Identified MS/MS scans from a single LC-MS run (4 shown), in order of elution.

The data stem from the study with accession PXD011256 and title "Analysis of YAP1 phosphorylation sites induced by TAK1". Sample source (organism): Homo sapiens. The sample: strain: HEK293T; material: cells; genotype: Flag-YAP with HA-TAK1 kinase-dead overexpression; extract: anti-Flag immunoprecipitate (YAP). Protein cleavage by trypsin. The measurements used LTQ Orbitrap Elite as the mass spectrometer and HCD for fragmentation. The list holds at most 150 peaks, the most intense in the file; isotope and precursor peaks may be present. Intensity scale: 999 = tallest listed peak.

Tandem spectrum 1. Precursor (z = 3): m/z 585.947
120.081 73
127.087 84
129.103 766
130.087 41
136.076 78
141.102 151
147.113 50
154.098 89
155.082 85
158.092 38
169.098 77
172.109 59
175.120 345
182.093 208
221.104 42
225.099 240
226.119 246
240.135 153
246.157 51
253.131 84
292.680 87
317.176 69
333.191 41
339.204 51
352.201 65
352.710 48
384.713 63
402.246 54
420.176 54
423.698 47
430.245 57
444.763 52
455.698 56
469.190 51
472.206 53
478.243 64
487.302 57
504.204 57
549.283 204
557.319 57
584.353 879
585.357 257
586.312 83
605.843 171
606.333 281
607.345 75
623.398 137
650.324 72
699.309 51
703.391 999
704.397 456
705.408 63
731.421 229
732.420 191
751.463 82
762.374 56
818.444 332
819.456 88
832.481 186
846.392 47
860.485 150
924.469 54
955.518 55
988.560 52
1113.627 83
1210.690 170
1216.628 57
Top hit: APSHM(+15.99)SSSHSFPQLAR [0.99]
Chemical formula: C74H114N24O24S; Taxon: Homo sapiens; Precursor neutral mass: 1754.819 Da
Peak annotations:
Imm-F	120.08
a2	141.10
y1-17	158.09
b2	169.10
y1	175.12
y2	246.16
y5^2	292.68
internal PQL	339.20
internal PSHM(+15.99)	469.19
y4	487.30
b10-18^2	504.20
b13^2	699.31
y6	731.42
y6 M+1	732.42
y7	818.44
y8	955.52
y11	1216.63

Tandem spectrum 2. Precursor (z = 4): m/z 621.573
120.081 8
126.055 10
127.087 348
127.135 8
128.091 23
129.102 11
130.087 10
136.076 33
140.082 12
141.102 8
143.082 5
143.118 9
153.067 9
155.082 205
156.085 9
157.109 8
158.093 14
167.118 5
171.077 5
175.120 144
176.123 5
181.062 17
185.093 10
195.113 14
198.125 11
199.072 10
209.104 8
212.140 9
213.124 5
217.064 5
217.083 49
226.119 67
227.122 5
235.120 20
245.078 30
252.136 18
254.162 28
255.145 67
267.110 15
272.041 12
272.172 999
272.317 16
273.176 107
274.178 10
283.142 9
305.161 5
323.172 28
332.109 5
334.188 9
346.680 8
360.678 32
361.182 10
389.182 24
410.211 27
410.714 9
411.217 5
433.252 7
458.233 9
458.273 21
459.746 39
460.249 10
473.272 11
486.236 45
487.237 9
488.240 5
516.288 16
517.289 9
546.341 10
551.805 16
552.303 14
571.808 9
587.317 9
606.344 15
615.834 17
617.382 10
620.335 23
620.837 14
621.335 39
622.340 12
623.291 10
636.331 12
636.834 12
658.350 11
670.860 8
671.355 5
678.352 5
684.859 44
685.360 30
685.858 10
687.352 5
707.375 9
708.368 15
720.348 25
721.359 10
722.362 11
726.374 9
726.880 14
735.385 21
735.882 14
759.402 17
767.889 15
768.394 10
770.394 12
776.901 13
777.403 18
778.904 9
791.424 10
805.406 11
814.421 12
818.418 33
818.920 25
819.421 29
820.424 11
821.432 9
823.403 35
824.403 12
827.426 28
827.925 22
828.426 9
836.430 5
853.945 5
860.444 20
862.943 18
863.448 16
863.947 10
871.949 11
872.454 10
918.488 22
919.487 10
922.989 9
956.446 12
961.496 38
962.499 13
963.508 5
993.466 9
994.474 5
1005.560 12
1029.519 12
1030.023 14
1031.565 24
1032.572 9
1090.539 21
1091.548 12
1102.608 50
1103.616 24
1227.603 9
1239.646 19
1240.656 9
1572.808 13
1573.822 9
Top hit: GPPPQYPHVVLAHETTTAVTDPR [0.90]
Chemical formula: C111H171N31O34; Taxon: Homo sapiens; Precursor neutral mass: 2482.263 Da
Peak annotations:
a2	127.09
a2 M+1	128.09
Imm-Y	136.08
b2	155.08
b2 M+1	156.09
y1-18	157.11
y1-17	158.09
internal PP-28	167.12
y1	175.12
y1 M+1	176.12
internal PP	195.11
internal PQ-28	198.13
internal TD-18	199.07
internal AH	209.10
internal TD	217.08
internal PQ	226.12
internal PQ M+1	227.12
internal PH	235.12
b3	252.14
y2-18	254.16
y2-17	255.15
internal HE	267.11
y2	272.17
y2 M+1	273.18
y2 M+2	274.18
internal PPQ	323.17
internal PHV	334.19
internal PQY	389.18
internal PPQY	486.24
internal PPQY M+1	487.24
internal PPQY M+2	488.24
internal PHVVL	546.34
y5	587.32
internal PHVVLA	617.38
b6-17	623.29
y6	658.35
internal PPQYPH	720.35
internal PQYPHV	722.36
y7	759.40
b22^3	770.39
precursor^3	828.43
b16-18^2	853.95
y8	860.44
b16^2	862.94
b16^2 M+1	863.45
b16^2 M+2	863.95
y9	961.50
y9 M+1	962.50
y9 M+2	963.51
y10	1090.54
y10 M+1	1091.55
y11	1227.60
b12-17	1239.65
b12-17 M+1	1240.66

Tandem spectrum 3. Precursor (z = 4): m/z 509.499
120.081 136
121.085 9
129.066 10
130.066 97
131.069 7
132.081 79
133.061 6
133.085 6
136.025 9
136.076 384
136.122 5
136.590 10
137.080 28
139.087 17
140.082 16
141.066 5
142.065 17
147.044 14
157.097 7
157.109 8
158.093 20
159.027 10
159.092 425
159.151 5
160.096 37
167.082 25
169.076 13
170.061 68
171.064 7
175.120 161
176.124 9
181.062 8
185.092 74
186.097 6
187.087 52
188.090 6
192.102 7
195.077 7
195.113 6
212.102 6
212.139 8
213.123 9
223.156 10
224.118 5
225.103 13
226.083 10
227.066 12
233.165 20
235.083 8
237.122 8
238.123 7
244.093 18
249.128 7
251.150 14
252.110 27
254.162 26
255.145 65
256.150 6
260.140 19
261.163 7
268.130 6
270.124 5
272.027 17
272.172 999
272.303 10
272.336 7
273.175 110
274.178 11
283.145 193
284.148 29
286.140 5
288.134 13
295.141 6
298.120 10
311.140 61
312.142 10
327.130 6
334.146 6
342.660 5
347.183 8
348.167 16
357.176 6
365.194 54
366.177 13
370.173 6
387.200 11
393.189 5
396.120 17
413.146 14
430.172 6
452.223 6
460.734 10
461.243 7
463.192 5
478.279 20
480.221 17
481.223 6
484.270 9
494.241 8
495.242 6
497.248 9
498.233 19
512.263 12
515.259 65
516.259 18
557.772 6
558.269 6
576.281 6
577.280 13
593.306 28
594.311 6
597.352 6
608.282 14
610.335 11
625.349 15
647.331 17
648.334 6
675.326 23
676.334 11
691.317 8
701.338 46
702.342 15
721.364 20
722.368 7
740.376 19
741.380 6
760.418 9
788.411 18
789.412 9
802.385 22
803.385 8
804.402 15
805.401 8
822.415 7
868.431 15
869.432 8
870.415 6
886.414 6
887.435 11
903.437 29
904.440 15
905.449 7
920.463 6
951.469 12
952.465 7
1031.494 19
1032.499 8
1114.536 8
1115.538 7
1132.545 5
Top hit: YFLNHIDQTTTWQDPR [0.99]
Chemical formula: C92H131N25O28; Taxon: Homo sapiens; Precursor neutral mass: 2033.967 Da
Peak annotations:
Imm-F	120.08
Imm-F M+1	121.09
Imm-Y	136.08
y2^2	136.59
Imm-Y M+1	137.08
y1-18	157.11
y1-17	158.09
Imm-W	159.09
Imm-W M+1	160.10
y1	175.12
y1 M+1	176.12
internal HI-28	223.16
internal FL-28	233.17
internal DQ	244.09
y4-18^2	249.13
internal HI	251.15
internal NH	252.11
y2-18	254.16
y2-17	255.15
y2-17 M+1	256.15
internal TW-28	260.14
internal FL	261.16
internal TW-18	270.12
y2	272.17
y2 M+1	273.18
y2 M+2	274.18
a2	283.15
a2 M+1	284.15
internal TW	288.13
b2	311.14
b2 M+1	312.14
y5-17^2	342.66
internal IDQ	357.18
internal LNH	365.19
internal HID	366.18
y3-17	370.17
y3	387.20
internal WQD	430.17
b7^2	452.22
internal LNHI	478.28
internal NHID	480.22
internal NHID M+1	481.22
y4-18	497.25
y4-17	498.23
internal FLNH	512.26
y4	515.26
y4 M+1	516.26
b9-18^2	557.77
b9-18^2 M+1	558.27
a5	647.33
a5 M+1	648.33
b5	675.33
b5 M+1	676.33
y5	701.34
y5 M+1	702.34
a6	760.42
b6	788.41
b6 M+1	789.41
y6	802.39
y6 M+1	803.39
b7-17	886.41
b7	903.44
b7 M+1	904.44
b7 M+2	905.45
b8	1031.49
b8 M+1	1032.50
b9-18	1114.54
b9-18 M+1	1115.54
b9	1132.55

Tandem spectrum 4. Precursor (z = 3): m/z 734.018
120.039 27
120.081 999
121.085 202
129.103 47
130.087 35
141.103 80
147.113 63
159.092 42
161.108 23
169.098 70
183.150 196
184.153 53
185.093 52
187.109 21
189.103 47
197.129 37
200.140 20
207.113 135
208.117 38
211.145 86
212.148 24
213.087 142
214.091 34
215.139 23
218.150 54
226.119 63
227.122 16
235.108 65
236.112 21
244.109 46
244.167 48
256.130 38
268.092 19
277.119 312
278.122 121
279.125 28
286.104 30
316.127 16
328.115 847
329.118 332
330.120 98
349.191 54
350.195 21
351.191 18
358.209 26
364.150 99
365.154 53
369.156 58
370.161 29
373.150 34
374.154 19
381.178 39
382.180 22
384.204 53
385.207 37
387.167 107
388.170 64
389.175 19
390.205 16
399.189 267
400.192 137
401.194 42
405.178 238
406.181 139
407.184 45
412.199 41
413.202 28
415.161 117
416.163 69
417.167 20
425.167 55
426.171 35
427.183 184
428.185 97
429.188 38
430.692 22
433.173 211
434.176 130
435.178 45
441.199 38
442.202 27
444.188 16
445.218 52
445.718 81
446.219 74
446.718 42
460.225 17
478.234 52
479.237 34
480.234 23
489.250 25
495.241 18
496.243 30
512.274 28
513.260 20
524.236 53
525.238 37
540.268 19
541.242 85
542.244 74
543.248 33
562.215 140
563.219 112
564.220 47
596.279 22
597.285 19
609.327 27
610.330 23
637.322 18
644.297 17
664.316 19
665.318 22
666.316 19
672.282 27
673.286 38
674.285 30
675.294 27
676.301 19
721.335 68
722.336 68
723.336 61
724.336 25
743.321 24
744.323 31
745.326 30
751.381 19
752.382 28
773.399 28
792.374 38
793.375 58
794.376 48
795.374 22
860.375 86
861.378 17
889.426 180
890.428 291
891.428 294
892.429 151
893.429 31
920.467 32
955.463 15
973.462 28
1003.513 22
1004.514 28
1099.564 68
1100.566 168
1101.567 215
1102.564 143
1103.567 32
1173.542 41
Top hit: (-17.03)-QSSFEIPDDVPLPAGWEMAK [0.99]
Chemical formula: C100H146N22O32S; Taxon: Homo sapiens; Precursor neutral mass: 2199.032 Da
Peak annotations:
Imm-F	120.08
Imm-F M+1	121.09
y1-18	129.10
y1-17	130.09
y1	147.11
Imm-W	159.09
y2-18	200.14
y2	218.15
internal PAG	226.12
internal PAG M+1	227.12
b3-18	268.09
b3	286.10
internal PDD	328.12
internal PDD M+1	329.12
internal PDD M+2	330.12
y3	349.19
y3 M+1	350.20
internal SFE	364.15
internal SFE M+1	365.15
internal GWE	373.15
internal FEI	390.21
a4	405.18
a4 M+1	406.18
a4 M+2	407.18
internal PAGW	412.20
b4-18	415.16
b4-18 M+1	416.16
b4-18 M+2	417.17
internal PDDV	427.18
internal PDDV M+1	428.19
internal PDDV M+2	429.19
b4	433.17
b4 M+1	434.18
b4 M+2	435.18
internal IPDD	441.20
internal AGWE	444.19
y8^2	445.22
y4-18	460.23
y4	478.23
y4 M+1	479.24
internal PDDVP	524.24
internal PDDVP M+1	525.24
internal PAGWE	541.24
b5	562.22
internal PDDVPL	637.32
y5	664.32
internal PAGWEM	672.28
y6	721.34
y7	792.37
y8	889.43
y10	1099.56